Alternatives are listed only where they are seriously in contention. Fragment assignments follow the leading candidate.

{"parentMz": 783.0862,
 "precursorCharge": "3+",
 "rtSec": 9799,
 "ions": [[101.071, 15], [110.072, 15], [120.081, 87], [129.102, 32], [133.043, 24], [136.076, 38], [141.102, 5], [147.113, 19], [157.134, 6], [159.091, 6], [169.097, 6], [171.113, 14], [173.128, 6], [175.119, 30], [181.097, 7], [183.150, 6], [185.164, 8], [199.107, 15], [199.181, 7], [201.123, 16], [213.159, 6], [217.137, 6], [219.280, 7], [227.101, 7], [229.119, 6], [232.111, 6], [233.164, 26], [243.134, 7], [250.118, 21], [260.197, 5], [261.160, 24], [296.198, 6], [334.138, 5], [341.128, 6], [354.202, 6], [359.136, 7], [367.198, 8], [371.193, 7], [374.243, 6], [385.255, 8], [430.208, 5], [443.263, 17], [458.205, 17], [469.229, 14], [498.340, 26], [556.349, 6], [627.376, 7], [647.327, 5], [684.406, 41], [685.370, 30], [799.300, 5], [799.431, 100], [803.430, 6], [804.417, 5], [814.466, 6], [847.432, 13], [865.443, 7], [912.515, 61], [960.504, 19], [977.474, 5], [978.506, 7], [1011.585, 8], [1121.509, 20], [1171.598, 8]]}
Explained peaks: 101.071: Imm-Q, 120.081: Imm-F, 133.043: Imm-C(cam), 171.113: int(PT-CO), 173.128: int(SI-CO), 175.119: y1, 181.097: int(PT-H2O), 185.164: int(VL-CO), 199.107: int(PT), 201.123: int(SI), 213.159: int(VL), 229.119: int(LN[Deamidated]), 233.164: a2, 243.134: int(LE), 261.160: b2, 341.128: int(PTC[Carbamidomethyl]-H2O), 359.136: int(PTC[Carbamidomethyl]), 371.193: int(LEQ), 374.243: b3, 385.255: y3, 458.205: int(PTC[Carbamidomethyl]V), 498.340: y4, 627.376: y5, 684.406: y6, 799.431: y7, 847.432: b7-H2O, 865.443: b7, 912.515: y8, 978.506: y17-H2O++, 1011.585: y9
Possible sequences:
  LFLEQFSIPTC[Carbamidomethyl]VLN[Deamidated]GELPLR	firm, 99%
Modifications: carbamidomethylation on C11 and deamidation on N14 | Mass error: +3.2 ppm | Intensity explained: 62% | Backbone bonds with an ion: 11 of 19 | Taxon: Homo sapiens | Observed mass: 2346.237 Da

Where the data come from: The specimen is from Homo sapiens. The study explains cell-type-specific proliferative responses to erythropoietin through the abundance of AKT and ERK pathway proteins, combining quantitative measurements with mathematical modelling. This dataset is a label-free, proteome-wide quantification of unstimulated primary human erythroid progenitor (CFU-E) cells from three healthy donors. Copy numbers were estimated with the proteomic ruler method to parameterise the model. Recorded for this sample: strain: primary erythroid progenitor (CFU-E) cells; material: whole cell lysate; clinical group: healthy donor; treatment: unstimulated, growth factor deprived; method: label-free LC-MS/MS, Q Exactive. The protease used was trypsin. Fragmentation = HCD.